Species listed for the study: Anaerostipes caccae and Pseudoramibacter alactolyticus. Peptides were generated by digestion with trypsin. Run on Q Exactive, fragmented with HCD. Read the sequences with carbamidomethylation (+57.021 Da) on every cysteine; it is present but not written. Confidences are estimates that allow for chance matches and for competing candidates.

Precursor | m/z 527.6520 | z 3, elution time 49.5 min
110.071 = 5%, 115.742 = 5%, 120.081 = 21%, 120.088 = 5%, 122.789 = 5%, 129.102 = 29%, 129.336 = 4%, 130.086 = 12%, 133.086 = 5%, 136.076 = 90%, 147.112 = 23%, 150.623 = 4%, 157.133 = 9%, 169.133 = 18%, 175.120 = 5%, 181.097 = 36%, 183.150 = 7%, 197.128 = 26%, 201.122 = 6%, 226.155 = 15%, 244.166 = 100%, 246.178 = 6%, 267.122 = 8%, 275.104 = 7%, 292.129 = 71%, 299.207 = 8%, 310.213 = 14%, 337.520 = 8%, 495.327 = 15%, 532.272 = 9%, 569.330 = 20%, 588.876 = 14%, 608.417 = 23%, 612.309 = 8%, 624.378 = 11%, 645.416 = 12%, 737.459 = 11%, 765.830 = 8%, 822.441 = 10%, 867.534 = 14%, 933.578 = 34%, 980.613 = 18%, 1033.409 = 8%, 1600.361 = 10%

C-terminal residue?
Lysine (K).

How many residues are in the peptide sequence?
Length: 14 residues.

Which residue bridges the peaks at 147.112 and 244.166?
Spacing 97.054 -> proline (P), residue mass 97.053.

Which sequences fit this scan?
YQIPVLGKLPIDPK
Match probability: 99%

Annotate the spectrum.
244.166 y2; 136.076 Imm-Y; 292.129 b2; 129.102 y1-H2O; 197.128 int PV; 147.112 y1; 608.417 int PVLGKL; 569.330 y5; 169.133 int PV-CO; 980.613 y9; 226.155 y2-H2O; 495.327 int PVLGK; 310.213 int IPV; 867.534 y8; 588.876 y11^2; 645.416 y12^2; 130.086 y1-NH3; 299.207 int LGK; 275.104 b2-NH3

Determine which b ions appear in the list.
b2.

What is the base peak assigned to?
At m/z 244.166 the ion is y2, which denotes the last 2 residues (PK), charge 1+.

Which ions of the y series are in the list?
y1, y2, y5, y8, y9, y11 and y12.

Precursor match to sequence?
The calculated m/z equals 527.6519; accordingly, the error equals +0.3 ppm.